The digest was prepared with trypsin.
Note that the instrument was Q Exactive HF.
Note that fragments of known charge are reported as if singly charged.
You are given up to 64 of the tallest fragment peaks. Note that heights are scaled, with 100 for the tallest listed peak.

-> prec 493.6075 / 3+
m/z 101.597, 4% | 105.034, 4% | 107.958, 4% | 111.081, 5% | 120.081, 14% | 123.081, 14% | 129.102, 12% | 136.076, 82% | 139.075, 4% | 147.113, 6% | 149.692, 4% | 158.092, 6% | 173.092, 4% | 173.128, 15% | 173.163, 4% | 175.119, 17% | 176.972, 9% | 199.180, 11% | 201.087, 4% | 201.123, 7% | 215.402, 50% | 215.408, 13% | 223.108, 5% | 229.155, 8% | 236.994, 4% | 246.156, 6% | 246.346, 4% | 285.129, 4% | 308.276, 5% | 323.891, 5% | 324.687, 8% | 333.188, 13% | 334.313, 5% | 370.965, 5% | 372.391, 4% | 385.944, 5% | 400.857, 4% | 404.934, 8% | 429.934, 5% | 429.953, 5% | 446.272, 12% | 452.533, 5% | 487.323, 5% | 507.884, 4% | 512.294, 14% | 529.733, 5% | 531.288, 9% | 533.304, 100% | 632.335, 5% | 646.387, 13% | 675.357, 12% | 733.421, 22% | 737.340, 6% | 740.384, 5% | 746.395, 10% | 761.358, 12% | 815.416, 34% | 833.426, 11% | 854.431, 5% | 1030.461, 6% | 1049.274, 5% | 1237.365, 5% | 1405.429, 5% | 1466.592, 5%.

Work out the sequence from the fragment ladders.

From precursor m/z 493.6075 and charge 3+, the neutral mass comes to 1477.801 Da.

y ladder from the C-terminus, baseline water + proton = 19.018:
y1 175.119: +156.101 = R
y2 246.156: +71.037 = A
y3 333.188: +87.032 = S
y4 446.272: +113.084 = L/I
y5 533.304: +87.032 = S
y6 646.387: +113.083 = L/I
y7 733.421: +87.034 = S
Step from the last y ion to MH+: 745.39 = residues not identified by this step

b series read N-terminus first; origin at a proton (1.007):
b ion 512.294: +511.287 = residues not identified by this step
b ion 675.357: +163.063 = Y
b ion 746.395: +71.038 = A
b ion 833.426: +87.031 = S

That gives [511.287 Da]YASLSLSAR; these steps do not settle the rest. L stands for leucine or isoleucine, which have the same mass.

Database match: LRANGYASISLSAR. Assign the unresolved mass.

LRANG accounts for the 511.287 gap (calc. 511.287).
Its calculated mass is 1477.800 Da, and the precursor gives 1477.801.

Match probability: 99%
Ion assignments:
136.076 immonium Y
158.092 y1-NH3
173.128 int(SI-CO)
175.119 y1
201.123 int(SI)
246.156 y2
333.188 y3
446.272 y4
512.294 b5
533.304 y5
646.387 y6
675.357 b6
733.421 y7
746.395 b7
815.416 b8-H2O
833.426 b8